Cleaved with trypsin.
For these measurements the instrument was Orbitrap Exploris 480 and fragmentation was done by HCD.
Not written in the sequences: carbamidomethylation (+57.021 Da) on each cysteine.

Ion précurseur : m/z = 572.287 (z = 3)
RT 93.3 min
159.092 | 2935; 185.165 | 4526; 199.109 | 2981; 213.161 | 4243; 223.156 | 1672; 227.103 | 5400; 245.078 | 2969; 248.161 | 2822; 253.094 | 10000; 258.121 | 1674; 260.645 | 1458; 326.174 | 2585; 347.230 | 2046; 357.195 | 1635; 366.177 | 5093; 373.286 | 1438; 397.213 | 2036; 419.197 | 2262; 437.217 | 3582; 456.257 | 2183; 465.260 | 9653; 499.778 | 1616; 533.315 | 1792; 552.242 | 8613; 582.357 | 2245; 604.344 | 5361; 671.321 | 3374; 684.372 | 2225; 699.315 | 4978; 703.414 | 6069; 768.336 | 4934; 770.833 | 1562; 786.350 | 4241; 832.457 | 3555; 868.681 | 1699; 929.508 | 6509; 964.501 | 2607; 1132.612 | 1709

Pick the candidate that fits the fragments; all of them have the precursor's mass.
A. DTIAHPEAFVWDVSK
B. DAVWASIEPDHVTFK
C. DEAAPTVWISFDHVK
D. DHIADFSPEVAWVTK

Candidate D. Tally of matched b and y ions: 0 for A, 0 for B, 1 for C and 14 for D.

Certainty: 0.99
Fragment annotation:
248.161	y2
347.230	y3
533.315	y4
604.344	y5
703.414	y6
832.457	y7
929.508	y8
465.260	y8++
253.094	b2
366.177	b3
437.217	b4
552.242	b5
699.315	b6
786.350	b7
456.257	y8-H2O++
499.778	y9-H2O++
419.197	b4-H2O
768.336	b7-H2O
671.321	a6
199.109	PE-CO internal
227.103	PE internal
326.174	PEV internal
357.195	VAW internal
159.092	immonium W